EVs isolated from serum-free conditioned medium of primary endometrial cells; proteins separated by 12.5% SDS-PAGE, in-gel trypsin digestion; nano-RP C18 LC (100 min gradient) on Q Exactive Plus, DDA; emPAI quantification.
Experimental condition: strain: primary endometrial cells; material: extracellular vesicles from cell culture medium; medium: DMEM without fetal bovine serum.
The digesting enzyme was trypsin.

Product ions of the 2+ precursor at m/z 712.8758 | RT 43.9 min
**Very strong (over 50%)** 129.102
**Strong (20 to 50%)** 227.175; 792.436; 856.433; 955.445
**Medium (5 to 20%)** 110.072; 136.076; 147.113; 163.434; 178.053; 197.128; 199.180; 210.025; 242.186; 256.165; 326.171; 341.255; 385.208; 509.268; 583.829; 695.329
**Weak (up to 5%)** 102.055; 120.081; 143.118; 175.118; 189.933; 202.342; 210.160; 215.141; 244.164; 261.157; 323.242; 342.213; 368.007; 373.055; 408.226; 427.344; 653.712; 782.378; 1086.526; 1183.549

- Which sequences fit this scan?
  LKVEPYGETFNK (prob. 0.99)

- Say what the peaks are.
  y1-H2O	129.102
y8	955.445
b2	242.186
immonium Y	136.076
b3	341.255
y4	509.268
y1	147.113
y6	695.329
internal-VEP	326.171
y2	261.157
y3	408.226
y10	1183.549
immonium F	120.081
immonium E	102.055
b3-H2O	323.242

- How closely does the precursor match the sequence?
  +1.6 ppm, based on a calculated m/z of 712.8746.

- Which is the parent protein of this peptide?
  Apolipoprotein A-IV (APOA4, O46409), residues 305 to 316; the same sequence is also encoded elsewhere (other genes: 1).